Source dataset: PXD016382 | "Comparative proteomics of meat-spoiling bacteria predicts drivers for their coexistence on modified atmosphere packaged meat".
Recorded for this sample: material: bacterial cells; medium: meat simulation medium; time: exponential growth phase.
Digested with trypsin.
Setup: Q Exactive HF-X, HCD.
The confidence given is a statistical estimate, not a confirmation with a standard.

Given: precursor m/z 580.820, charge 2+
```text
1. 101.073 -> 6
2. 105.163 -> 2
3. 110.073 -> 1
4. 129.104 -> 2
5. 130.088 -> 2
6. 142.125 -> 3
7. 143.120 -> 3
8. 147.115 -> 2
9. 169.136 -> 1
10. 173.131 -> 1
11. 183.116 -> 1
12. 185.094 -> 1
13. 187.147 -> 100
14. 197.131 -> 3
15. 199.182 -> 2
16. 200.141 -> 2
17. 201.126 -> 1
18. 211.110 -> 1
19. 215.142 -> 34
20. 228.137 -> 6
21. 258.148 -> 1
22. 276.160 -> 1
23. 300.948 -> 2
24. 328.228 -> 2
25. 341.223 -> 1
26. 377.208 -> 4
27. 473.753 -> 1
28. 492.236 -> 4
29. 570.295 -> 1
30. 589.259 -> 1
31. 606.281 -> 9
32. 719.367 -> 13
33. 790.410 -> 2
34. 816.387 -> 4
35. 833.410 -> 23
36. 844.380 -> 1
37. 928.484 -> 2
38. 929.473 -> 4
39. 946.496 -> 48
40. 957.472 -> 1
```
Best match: TILNLNDTEK - 0.99
Modified residues: none
Formula: C49H85N13O19
Calculated mass: 1159.6085 Da
Neutral mass: 1159.625 Da
Residues whose order the peaks leave open: T1-I2
Peak labels:
```text
1. 101.073 -> 6 ?
2. 105.163 -> 2 ?
3. 110.073 -> 1 ?
4. 129.104 -> 2 y1-H2O
5. 130.088 -> 2 y1-NH3
6. 142.125 -> 3 ?
7. 143.120 -> 3 ?
8. 147.115 -> 2 y1
9. 169.136 -> 1 ?
10. 173.131 -> 1 ?
11. 183.116 -> 1 ?
12. 185.094 -> 1 ?
13. 187.147 -> 100 a2
14. 197.131 -> 3 b2-H2O
15. 199.182 -> 2 ?
16. 200.141 -> 2 internal-LN-CO
17. 201.126 -> 1 ?
18. 211.110 -> 1 ?
19. 215.142 -> 34 b2
20. 228.137 -> 6 internal-LN
21. 258.148 -> 1 y2-H2O
22. 276.160 -> 1 y2
23. 300.948 -> 2 ?
24. 328.228 -> 2 b3
25. 341.223 -> 1 internal-ILN
26. 377.208 -> 4 y3
27. 473.753 -> 1 y8++
28. 492.236 -> 4 y4
29. 570.295 -> 1 ?
30. 589.259 -> 1 y5-NH3
31. 606.281 -> 9 y5
32. 719.367 -> 13 y6
33. 790.410 -> 2 ?
34. 816.387 -> 4 y7-NH3
35. 833.410 -> 23 y7
36. 844.380 -> 1 ?
37. 928.484 -> 2 y8-H2O
38. 929.473 -> 4 y8-NH3
39. 946.496 -> 48 y8
40. 957.472 -> 1 ?
```